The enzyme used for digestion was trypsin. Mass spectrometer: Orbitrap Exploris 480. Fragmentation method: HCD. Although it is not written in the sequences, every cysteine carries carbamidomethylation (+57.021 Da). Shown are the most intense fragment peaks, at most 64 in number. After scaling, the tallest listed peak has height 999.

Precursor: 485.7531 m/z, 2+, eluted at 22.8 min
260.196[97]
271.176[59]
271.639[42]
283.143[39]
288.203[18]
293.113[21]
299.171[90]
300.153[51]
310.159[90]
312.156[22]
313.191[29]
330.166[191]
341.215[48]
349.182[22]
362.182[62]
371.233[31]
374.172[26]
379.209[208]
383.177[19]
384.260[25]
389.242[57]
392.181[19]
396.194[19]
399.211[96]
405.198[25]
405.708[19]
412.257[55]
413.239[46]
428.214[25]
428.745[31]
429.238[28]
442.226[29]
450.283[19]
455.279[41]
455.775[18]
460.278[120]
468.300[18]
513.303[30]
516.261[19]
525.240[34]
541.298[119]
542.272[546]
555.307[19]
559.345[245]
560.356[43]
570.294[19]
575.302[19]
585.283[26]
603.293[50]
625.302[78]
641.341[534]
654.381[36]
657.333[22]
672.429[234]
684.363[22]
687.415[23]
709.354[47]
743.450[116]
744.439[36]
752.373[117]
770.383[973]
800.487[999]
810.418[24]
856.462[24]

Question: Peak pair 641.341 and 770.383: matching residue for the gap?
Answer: The spacing of 129.042 matches glutamate (E), whose residue mass is 129.043.

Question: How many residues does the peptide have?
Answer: Length: 8 residues.

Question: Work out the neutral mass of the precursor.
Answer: 969.492 Da [(m/z − 1.00728) × 2].

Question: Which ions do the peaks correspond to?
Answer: 379.209 = y3 | 542.272 = y4 | 271.639 = y4^2 | 641.341 = y5 | 770.383 = y6 | 330.166 = b3 | 429.238 = b4 | 362.182 = y3-17 | 525.240 = y4-17 | 752.373 = y6-18 | 312.156 = b3-18 | 374.172 = int EVY-18 | 392.181 = int EVY

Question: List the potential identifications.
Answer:
1. SLEVYFGR [99%]
Likely interfering peptide: AVGAIVAELK (2+), giving 260.196 = y2 | 299.171 = b4 | 389.242 = y3 | 412.257 = b5 | 460.278 = y4 | 559.345 = y5 | 672.429 = y6 | 800.487 = y8